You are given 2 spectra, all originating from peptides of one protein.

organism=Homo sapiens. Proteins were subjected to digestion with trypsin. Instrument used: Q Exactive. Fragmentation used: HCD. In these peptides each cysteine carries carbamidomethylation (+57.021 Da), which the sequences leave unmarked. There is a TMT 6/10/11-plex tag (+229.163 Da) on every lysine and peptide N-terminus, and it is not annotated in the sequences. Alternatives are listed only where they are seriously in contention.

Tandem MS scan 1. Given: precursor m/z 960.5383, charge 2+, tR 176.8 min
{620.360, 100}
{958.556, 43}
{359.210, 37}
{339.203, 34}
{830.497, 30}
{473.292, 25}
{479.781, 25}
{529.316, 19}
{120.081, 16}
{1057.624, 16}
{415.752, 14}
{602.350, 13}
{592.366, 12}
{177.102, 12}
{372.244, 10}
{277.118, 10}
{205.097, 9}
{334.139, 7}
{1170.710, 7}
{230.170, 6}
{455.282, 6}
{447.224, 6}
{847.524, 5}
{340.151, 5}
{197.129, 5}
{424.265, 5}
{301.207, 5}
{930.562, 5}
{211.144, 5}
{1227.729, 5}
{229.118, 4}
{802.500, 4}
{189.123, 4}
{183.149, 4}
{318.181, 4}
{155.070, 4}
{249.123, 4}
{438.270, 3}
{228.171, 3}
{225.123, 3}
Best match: AATFPLQVLGFEIDAV
Chance of being right: 0.99
Interpreted peaks: y2 (189.123), b1 (301.207), b2 (372.244), b3 (473.292), b4 (620.360), b6 (830.497), b7 (958.556), b8 (1057.624), b9 (1170.710), b10 (1227.729), b3-H2O (455.282), b4-H2O (602.350), a4 (592.366), a6 (802.500), a7 (930.562), int(GF-CO) (177.102), int(PL-CO) (183.149), int(GF) (205.097), int(PL) (211.144), int(ID) (229.118), int(TF) (249.123), int(FE) (277.118), int(LGF) (318.181), int(GFE) (334.139), int(PLQ) (339.203), int(PLQV) (438.270), int(LGFE) (447.224), imm. F (120.081), cleaved tag (230.170)

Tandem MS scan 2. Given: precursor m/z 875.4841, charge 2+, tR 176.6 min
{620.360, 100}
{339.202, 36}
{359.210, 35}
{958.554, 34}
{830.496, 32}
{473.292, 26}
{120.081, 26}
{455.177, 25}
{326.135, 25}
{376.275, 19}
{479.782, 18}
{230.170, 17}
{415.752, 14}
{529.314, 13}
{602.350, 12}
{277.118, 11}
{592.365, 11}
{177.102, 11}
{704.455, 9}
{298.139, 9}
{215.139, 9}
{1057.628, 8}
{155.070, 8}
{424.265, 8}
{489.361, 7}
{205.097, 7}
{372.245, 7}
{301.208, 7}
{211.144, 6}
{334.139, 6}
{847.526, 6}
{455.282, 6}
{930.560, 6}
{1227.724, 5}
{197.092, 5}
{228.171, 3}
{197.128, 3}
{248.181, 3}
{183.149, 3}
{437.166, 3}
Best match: AATFPLQVLGFEID
Chance of being right: 0.99
Interpreted peaks: b1 (301.208), b2 (372.245), b3 (473.292), b4 (620.360), b6 (830.496), b7 (958.554), b8 (1057.628), b10 (1227.724), b3-H2O (455.282), b4-H2O (602.350), a4 (592.365), a7 (930.560), int(GF-CO) (177.102), int(PL-CO) (183.149), int(GF) (205.097), int(PL) (211.144), int(FE) (277.118), int(GFE) (334.139), int(PLQ) (339.202), imm. F (120.081), cleaved tag (230.170)

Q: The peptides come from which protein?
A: Pyridoxal kinase (PDXK, O00764).

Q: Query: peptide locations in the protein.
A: AATFPLQVLGFEID (23-36), AATFPLQVLGFEIDAV (23-38).

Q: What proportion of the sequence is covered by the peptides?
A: They account for 16 of the protein's 312 residues (5%).